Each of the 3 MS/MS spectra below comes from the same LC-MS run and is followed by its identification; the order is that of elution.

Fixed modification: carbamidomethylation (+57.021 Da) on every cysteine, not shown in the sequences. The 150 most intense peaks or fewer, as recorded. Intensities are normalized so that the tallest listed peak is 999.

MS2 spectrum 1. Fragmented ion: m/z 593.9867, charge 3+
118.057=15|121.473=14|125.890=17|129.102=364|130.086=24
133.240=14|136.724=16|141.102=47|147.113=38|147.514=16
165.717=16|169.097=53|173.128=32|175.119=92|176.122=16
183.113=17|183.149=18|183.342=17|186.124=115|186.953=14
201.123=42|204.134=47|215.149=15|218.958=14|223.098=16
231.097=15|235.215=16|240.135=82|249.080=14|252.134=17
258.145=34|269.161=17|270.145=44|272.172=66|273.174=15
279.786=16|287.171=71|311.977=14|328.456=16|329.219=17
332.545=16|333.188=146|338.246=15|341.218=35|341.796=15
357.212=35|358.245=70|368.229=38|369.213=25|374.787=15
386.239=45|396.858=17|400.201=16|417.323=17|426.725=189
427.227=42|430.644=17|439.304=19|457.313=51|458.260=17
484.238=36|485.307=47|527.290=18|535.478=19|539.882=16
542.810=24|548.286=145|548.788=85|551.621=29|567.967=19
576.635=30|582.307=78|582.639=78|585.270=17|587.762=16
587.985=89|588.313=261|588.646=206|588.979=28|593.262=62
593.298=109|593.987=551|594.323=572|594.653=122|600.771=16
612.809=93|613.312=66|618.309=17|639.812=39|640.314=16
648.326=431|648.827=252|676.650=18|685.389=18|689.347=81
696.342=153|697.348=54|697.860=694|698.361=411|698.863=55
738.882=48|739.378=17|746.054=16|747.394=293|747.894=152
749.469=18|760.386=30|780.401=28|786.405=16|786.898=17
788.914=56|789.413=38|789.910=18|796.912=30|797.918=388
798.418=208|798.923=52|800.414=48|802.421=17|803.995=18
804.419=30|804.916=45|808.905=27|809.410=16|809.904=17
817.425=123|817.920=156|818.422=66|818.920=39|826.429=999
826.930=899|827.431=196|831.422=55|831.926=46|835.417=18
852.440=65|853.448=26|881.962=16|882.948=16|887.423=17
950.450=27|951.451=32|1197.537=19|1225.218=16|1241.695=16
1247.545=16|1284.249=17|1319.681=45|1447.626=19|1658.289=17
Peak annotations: y15^2+ at 826.429; y15^2+ 13C at 826.930; y12^2+ at 697.860; prec^3+ 13C at 594.323; prec^3+ at 593.987; y11^2+ at 648.326; y12^2+ 13C at 698.361; y14^2+ at 797.918; y13^2+ at 747.394; prec-NH3^3+ at 588.313; y11^2+ 13C at 648.827; y14^2+ 13C at 798.418; prec-NH3^3+ 13C at 588.646; y15^2+ 13C2 at 827.431; y7^2+ at 426.725; y15-NH3^2+ at 817.920; y6 at 696.342; y13^2+ 13C at 747.894; y3 at 333.188; y9^2+ at 548.286; y15-H2O^2+ at 817.425; prec^3+ 13C2 at 594.653; b2 at 186.124; y10^2+ at 612.809; y1 at 175.119; prec-H2O^3+ at 587.985; y9^2+ 13C at 548.788; EK-H2O internal at 240.135; y12-NH3^2+ at 689.347; b3 at 287.171; a4 at 358.245; y15-NH3^2+ 13C at 818.422; y10^2+ 13C at 613.312; y7 at 852.440; y14-H2O^2+ at 788.914; y12^2+ 13C2 at 698.863; y6 13C at 697.348; b2-NH3 at 169.097; y14^2+ 13C2 at 798.923; a5 at 457.313; y13-NH3^2+ at 738.882; b5 at 485.307; b4 at 386.239; b3-NH3 at 270.145; TV internal at 201.123; y7^2+ 13C at 427.227; y11-NH3^2+ at 639.812; y15-NH3^2+ 13C2 at 818.920; y14-H2O^2+ 13C at 789.413; b4-H2O at 368.229; y8^2+ at 484.238; GTVV internal at 357.212; EK internal at 258.145; TV-CO internal at 173.128; y8-NH3 13C at 951.451; prec-NH3^3+ 13C2 at 588.979; y8-NH3 at 950.450; y7 13C at 853.448; b4-NH3 at 369.213; b10^2+ at 542.810; b7 at 685.389; y14-H2O^2+ 13C2 at 789.910; y7-NH3 at 835.417; b3-H2O at 269.161; TV-H2O internal at 183.113; y13-NH3^2+ 13C at 739.378; y11-NH3^2+ 13C at 640.314; y1 13C at 176.122
Matches: {"KGTVVAEKDRPHEGTR": "99%"}
Mods: none
Bond coverage: 12 of 15
Precursor neutral mass: 1778.938 Da

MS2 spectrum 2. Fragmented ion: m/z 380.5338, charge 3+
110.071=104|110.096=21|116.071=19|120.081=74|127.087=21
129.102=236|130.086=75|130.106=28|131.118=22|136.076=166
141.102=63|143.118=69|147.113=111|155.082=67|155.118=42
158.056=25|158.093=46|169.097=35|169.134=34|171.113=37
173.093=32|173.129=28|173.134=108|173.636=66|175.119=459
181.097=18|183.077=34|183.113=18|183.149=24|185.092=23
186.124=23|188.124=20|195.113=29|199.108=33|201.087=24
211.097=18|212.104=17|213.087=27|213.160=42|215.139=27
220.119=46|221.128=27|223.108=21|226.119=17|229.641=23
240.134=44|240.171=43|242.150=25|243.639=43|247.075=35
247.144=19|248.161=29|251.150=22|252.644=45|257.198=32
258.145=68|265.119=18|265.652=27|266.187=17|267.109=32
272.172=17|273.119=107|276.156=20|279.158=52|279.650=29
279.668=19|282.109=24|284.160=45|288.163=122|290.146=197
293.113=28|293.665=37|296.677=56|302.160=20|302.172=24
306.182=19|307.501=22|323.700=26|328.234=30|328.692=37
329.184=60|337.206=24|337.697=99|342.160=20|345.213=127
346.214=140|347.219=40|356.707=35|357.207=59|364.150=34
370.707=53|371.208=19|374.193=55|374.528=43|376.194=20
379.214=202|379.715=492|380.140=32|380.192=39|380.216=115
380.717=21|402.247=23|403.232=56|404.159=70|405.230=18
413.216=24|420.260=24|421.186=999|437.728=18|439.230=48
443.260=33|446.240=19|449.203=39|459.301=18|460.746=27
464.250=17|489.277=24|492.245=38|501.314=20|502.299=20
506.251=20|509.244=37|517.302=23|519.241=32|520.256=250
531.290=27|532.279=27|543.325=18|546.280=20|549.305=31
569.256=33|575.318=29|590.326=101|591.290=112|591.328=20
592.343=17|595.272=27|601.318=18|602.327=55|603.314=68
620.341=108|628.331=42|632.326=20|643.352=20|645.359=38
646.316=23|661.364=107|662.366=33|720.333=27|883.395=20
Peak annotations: y3 at 421.186; y1 at 175.119; y4 at 520.256; b2^2+ at 129.102; y2 at 290.146; immonium Y at 136.076; y5 at 591.290; b5 at 620.341; y2-NH3 at 273.119; y3-NH3 at 404.159; AV-CO internal at 143.118; b5-NH3 at 603.314; b3-NH3 at 403.232; b5-H2O at 602.327; y1-NH3 at 158.093; b2-NH3 at 240.171; KYEA internal at 492.245; AV internal at 171.113; MD internal at 247.075; YEA internal at 364.150; EA-H2O internal at 183.077; EA-CO internal at 173.093; b2 at 257.198; b4 at 549.305; YE internal at 293.113; b4-NH3 at 532.279; y6 at 720.333; b4-H2O at 531.290; EA internal at 201.087; b3 at 420.260; b3-H2O at 402.247; b5-NH3^2+ at 302.160; y8^2+ at 506.251; y7 at 883.395; YE-CO internal at 265.119; y3^2+ at 211.097; a5 at 592.343
Matches: {"KKYEAVMDR": "99%"}
Mods: none
Bond coverage: 8 of 8
Precursor neutral mass: 1138.580 Da

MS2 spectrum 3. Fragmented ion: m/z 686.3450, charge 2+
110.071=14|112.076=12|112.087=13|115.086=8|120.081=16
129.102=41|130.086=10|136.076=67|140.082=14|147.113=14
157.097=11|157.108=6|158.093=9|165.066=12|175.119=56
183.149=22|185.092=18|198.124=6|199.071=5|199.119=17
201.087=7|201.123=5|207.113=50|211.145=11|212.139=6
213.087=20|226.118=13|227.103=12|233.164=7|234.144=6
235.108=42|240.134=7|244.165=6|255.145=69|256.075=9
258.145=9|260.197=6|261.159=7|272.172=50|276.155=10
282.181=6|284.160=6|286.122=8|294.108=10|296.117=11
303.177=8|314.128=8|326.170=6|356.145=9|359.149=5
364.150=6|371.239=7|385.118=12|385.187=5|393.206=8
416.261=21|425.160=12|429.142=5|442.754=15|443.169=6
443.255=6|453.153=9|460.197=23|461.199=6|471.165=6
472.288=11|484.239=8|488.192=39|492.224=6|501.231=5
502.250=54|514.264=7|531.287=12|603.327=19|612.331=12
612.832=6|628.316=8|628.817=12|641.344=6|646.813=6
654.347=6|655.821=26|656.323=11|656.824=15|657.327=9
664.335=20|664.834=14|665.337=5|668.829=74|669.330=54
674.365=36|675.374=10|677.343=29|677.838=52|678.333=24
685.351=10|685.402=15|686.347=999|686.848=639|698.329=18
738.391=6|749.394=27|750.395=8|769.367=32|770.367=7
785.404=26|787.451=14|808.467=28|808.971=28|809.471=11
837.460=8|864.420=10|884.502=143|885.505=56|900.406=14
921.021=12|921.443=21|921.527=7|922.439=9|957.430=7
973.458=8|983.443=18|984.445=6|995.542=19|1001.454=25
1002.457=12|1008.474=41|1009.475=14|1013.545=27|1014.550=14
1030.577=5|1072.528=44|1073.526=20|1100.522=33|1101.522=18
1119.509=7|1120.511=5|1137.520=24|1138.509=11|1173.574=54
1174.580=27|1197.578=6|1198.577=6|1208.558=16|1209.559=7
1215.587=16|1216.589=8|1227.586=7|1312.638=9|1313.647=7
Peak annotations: prec^2+ at 686.347; prec^2+ 13C at 686.848; y8 at 884.502; y2-NH3 at 255.145; y1 at 175.119; y8 13C at 885.505; y10 at 1173.574; prec-NH3^2+ at 677.838; y2 at 272.172; a9 at 1072.528; b3 at 488.192; y6 at 674.365; b9 at 1100.522; b6 at 769.367; prec-H2O^2+ at 677.343; y9 at 1013.545; y10 13C at 1174.580; b8 at 1001.454; a3 at 460.197; PI-CO internal at 183.149; a9 13C at 1073.526; y9-H2O at 995.542; y5 at 603.327; b9 13C at 1101.522; b8-H2O at 983.443; b5 at 698.329; b1 at 199.119; y8^2+ at 442.754; y9 13C at 1014.550; y7 at 787.451; b7 at 900.406; immonium R-NH3 at 112.087; EP internal at 227.103; b8 13C at 1002.457; PI internal at 211.145; y4 at 472.288; y6 13C at 675.374; y1-NH3 at 158.093; a8 at 973.458; y3 at 371.239; b6 13C at 770.367; b10 13C at 1198.577; y1-H2O at 157.108; b8-H2O 13C at 984.445; PIA internal at 282.181; y8^2+ 13C at 443.255; b3-NH3 at 471.165; b10 at 1197.578; a3 13C at 461.199; b8-H2O^2+ at 492.224; b8^2+ at 501.231; TV internal at 201.123; b6^2+ at 385.187; b2 at 359.149
Matches: {"[+42.0106]-RCEPIAMTVPR": "99%"}
Mods: acetylation on the N-terminus
Bond coverage: 10 of 10
Precursor neutral mass: 1370.675 Da
Probable second peptide in the scan: YAESGDAFDIQR (2+, m/z 686.31): b2 at 235.108; y2 at 303.177; b3 at 364.150; y3 at 416.261; y4 at 531.287; y6 at 749.394; y7 at 864.420; y8 at 921.443; y9 at 1008.474; y10 at 1137.520; y11 at 1208.558

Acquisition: The sample was sourced from Homo sapiens. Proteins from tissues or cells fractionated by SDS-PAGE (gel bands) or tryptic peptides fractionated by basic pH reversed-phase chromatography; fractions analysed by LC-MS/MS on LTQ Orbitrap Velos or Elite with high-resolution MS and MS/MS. Sample details: clinical group: histologically normal; time: adult; material: natural killer cells; extract: SDS-PAGE gel protein fractionation; method: gel fractionation, LTQ Orbitrap Elite; fraction: 14. The peptides come from proteins digested with trypsin. Fragmentation: HCD.